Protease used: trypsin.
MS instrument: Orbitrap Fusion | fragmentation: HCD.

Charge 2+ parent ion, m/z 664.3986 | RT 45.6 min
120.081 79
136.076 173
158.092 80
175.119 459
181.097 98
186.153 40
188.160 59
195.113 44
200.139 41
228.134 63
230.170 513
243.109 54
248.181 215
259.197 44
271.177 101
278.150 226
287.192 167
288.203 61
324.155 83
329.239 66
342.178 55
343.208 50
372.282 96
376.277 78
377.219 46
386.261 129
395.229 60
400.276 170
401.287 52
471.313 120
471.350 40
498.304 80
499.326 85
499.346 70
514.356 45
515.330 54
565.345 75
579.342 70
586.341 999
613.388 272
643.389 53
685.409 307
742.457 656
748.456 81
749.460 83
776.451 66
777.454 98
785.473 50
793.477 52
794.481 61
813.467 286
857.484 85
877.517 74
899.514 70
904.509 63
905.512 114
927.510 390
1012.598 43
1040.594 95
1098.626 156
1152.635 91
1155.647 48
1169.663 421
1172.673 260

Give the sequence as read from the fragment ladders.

For precursor m/z 664.3986 and charge 2+: neutral mass 1326.783 Da.

Here is the y series, read from the C-terminus and starting from water plus a proton (19.018):
y1 175.119: +156.101 = R
y2 288.203: +113.084 = L/I
y3 401.287: +113.084 = L/I
y4 515.330: +114.043 = N
y5 643.389: +128.059 = Q
y6 742.457: +99.068 = V
y7 857.484: +115.027 = D
Taking the last y ion from MH+ leaves 470.31 = a gap that fits L/I + Q, after taking off the terminal +229.16 (order open)

b ladder (N-terminus first), start = proton (1.007):
b1 287.192: +286.185 = G with the terminal +229.16
b2 400.276: +113.084 = L/I
b3 471.313: +71.037 = A
b4 586.341: +115.028 = D
b5 685.409: +99.068 = V
b6 813.467: +128.058 = Q
b7 927.510: +114.043 = N
b8 1040.594: +113.084 = L/I
Gap between the last b ion and the whole peptide (MH+, less water): 269.19 = a gap that fits L/I + R (order open)

Peptide matched to the spectrum: (+229.16)-GLADVQNLLR, computed mass 1326.782 Da. The steps do not tell L from I, so the letters chosen there are not shown by the ladders.

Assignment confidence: 0.99
Interpreted peaks: 158.092 y1-17 | 175.119 y1 | 200.139 internal VQ-28 | 228.134 internal VQ | 230.170 whole tag | 243.109 internal QN | 259.197 a1 | 271.177 y2-17 | 287.192 b1 | 288.203 y2 | 342.178 internal VQN | 372.282 a2 | 400.276 b2 | 401.287 y3 | 471.313 b3 | 498.304 y4-17 | 515.330 y4 | 586.341 b4 | 643.389 y5 | 685.409 b5 | 742.457 y6 | 785.473 a6 | 813.467 b6 | 857.484 y7 | 899.514 a7 | 927.510 b7 | 1012.598 a8 | 1040.594 b8